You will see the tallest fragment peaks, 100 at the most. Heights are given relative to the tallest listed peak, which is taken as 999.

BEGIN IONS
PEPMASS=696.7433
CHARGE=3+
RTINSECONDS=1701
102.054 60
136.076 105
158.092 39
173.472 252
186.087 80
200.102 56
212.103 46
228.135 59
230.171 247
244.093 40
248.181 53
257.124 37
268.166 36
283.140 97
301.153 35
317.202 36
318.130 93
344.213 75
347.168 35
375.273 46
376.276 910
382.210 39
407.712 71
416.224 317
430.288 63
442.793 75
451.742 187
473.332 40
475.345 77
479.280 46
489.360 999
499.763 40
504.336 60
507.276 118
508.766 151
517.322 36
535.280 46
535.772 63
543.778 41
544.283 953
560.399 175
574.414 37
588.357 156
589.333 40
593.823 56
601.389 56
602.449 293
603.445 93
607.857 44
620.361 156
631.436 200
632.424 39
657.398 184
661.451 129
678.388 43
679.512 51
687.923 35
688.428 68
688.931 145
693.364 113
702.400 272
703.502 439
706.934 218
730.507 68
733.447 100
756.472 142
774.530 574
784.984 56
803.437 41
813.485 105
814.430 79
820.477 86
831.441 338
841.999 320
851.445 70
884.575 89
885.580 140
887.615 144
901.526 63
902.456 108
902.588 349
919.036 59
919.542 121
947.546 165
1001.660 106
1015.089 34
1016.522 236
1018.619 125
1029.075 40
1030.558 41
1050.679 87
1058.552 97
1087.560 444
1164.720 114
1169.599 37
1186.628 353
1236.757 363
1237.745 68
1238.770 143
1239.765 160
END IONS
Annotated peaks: {"y1 +K[TMT6plex]": 376.276, "y2 +L": 489.360, "y3 +L": 602.449, "y5 +AT": 774.530, "y6 +Q": 902.588, "y7 +V": 1001.660, "b1 +[TMT6plex]-S": 317.202, "b2 +L": 430.288, "b3 +S": 517.322, "b4 +A": 588.357, "b5 +N": 702.400, "b6 +E": 831.441, "b8 +AN": 1016.522, "b9 +A": 1087.560, "b10 +V": 1186.628, "y6-H2O": 884.575, "y6-H2O^2": 442.793, "y10-H2O": 1239.765, "b10-NH3": 1169.599, "internal AN-CO": 158.092, "internal AN": 186.087, "internal QA": 200.102, "internal VQ": 228.135, "internal NE": 244.093, "internal ANA": 257.124, "internal QAT-H2O": 283.140, "internal QAT": 301.153, "imm E": 102.054, "intact tag": 230.171}
Match: [TMT6plex]-SLSANEANAVQATLLK[TMT6plex]
Conf.: 0.99
Theoretical neutral mass: 2087.1992 Da | Matched intensity: 43% | Cleavages seen: 13 of 15 | Protein: Protein kinase domain-containing protein (CHLRE_06g310100v5, A0A2K3DRM4) | Organism: Chlamydomonas reinhardtii | Measured neutral mass: 2087.208 Da

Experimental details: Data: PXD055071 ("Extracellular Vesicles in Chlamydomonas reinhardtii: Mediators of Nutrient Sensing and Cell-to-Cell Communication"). Sample source (organism): Chlamydomonas reinhardtii. Experimental condition: material: extracellular vesicles from culture medium. The protein sample was treated with trypsin for digestion. Instrument used: Orbitrap Fusion. Fragmentation used: HCD.